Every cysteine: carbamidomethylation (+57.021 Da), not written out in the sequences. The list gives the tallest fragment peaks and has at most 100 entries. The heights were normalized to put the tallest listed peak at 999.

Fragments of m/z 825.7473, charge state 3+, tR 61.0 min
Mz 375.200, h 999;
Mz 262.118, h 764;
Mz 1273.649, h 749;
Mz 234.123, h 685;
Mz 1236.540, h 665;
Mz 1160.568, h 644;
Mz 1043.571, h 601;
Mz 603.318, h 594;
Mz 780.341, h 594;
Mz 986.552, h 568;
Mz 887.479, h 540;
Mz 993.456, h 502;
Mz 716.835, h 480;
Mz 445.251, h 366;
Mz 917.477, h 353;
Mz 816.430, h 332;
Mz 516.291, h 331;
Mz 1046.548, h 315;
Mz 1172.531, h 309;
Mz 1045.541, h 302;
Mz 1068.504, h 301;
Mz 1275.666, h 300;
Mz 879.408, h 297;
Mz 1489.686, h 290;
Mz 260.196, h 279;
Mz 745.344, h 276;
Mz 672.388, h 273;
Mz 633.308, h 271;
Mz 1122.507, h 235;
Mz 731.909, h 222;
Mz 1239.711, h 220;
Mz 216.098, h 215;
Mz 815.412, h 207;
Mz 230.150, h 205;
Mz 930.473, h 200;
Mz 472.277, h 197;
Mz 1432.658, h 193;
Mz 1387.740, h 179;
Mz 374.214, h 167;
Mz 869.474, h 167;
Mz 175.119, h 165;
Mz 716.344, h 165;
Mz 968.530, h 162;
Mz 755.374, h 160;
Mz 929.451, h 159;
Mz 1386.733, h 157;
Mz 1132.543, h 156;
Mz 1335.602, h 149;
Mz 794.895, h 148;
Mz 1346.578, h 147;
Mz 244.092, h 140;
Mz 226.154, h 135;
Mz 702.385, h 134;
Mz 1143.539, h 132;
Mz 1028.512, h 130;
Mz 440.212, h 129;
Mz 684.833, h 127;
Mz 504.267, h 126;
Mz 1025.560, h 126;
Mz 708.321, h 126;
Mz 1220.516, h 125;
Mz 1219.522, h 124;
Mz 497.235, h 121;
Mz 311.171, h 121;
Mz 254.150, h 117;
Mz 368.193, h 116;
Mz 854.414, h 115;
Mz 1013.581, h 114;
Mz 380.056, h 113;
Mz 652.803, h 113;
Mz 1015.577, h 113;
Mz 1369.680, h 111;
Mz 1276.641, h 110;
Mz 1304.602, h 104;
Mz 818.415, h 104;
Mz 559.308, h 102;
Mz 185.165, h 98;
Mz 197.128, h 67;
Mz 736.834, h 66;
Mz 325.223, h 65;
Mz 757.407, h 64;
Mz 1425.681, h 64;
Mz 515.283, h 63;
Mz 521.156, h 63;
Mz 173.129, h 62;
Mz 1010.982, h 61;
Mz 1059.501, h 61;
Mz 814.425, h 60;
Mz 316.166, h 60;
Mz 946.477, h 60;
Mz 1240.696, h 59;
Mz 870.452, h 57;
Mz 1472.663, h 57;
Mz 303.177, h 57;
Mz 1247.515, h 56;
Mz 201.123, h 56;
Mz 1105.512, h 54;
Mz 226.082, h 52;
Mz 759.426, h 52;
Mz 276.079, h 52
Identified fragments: 1236.54 y10; 1043.57 b10; 780.34 y6; 986.55 b9; 887.48 b8; 993.46 y8; 716.84 y12^2; 879.41 y7; 1489.69 y13; 260.20 y2; 745.34 y13^2; 672.39 b6; 633.31 y5; 1122.51 y9; 815.41 y7-CH4SO; 230.15 b2; 472.28 b4; 1432.66 y12; 869.47 b8-H2O; 716.34 y6-CH4SO; 968.53 b9-H2O; 929.45 y8-CH4SO; 1335.60 y11; 440.21 y7^2; 684.83 y12-CH4SO^2; 504.27 y4; 1025.56 b10-H2O; 708.32 y12-NH3^2; 1220.52 y10-NH3 13C; 1219.52 y10-NH3; 497.24 y8^2; 311.17 internal PVN; 254.15 internal VGP; 368.19 internal GPVN; 1015.58 a10; 559.31 b5; 736.83 y13-NH3^2; 325.22 b3-H2O; 1425.68 y13-CH4SO; 521.16 internal M(ox)EED; 870.45 b8-NH3; 1472.66 y13-NH3; 759.43 b7
Proposed sequence: TKLESLSQVGPVNENVM(ox)EEDLK (almost certain)
Mods: oxidation on M17
Explained intensity: 44%
Cleavages seen: 17 of 21
Protein's organism: Homo sapiens
Neutral mass: 2474.220 Da
Order taken from the database: T1-K2, L3-E4, E19-D20, L21-K22

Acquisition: The material is from Homo sapiens. Sample details: method: label-free. The digestion used trypsin. The fragmentation method was HCD.